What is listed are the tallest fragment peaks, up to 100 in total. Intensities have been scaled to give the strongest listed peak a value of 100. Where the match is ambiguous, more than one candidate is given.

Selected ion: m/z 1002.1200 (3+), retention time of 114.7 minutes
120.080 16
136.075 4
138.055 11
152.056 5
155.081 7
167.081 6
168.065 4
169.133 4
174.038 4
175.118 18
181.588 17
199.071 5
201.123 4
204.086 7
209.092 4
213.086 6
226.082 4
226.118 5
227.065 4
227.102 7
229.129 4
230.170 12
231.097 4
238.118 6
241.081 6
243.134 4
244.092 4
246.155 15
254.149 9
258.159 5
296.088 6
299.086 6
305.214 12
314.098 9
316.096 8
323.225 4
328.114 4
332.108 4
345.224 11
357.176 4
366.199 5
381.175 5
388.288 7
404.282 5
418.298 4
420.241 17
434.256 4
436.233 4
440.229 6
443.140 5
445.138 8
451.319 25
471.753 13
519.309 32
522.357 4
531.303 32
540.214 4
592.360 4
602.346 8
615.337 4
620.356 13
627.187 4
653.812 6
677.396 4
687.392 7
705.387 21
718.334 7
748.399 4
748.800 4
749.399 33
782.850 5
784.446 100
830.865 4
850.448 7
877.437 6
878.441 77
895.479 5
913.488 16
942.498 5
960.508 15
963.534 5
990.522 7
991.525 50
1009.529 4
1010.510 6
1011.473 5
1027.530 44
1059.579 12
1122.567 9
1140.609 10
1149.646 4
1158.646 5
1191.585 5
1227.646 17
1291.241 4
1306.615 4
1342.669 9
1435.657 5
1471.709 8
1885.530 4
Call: [TMTpro]-DVTEELMS[Phospho]DEEDSLNEPGVWVAR (secure)
Mods: a TMTpro tag on the N-terminus and phosphorylation on S8 | Theoretical neutral mass: 3003.3381 Da | Cleavages seen: 19 of 22 | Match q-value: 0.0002 | Protein match: Uncharacterized protein C14orf93 homolog (Q8K2W9) | Species: Mus musculus | Measured neutral mass: 3003.338 Da
Fragment annotation:
int PG	155.081
y1	175.118
int VT	201.123
int EP-H2O	209.092
int TE-H2O	213.086
int NE-H2O	226.082
int EP	227.102
y2-NH3	229.129
int TE	231.097
int EL	243.134
int NE	244.092
y2	246.155
int PGV	254.149
whole tag	305.214
int EDS-H2O	314.098
int EDS	332.108
y3	345.224
int LNE	357.176
b1	420.241
int PGVW	440.229
b2	519.309
y4	531.303
a3	592.360
b3-H2O	602.346
b3	620.356
y6	687.392
b4	749.399
y7	784.446
a5	850.448
b5	878.441
y8-H2O	895.479
y8	913.488
a6	963.534
b6	991.525
y9-H2O	1009.529
y9-NH3	1010.510
y9	1027.530
b7	1122.567
y10	1140.609
b8-H3PO4	1191.585
y11	1227.646
b9-H3PO4	1306.615
y12	1342.669
b10-H3PO4	1435.657
y13	1471.709

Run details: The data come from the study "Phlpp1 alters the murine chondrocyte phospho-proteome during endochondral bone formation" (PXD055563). The analysed material came from Mus musculus. Sample conditions: material: chondrocytes; extract: phosphopeptide enriched (Fe-NTA); fraction: 04. Protein cleavage by trypsin. MS used: Orbitrap Fusion Lumos.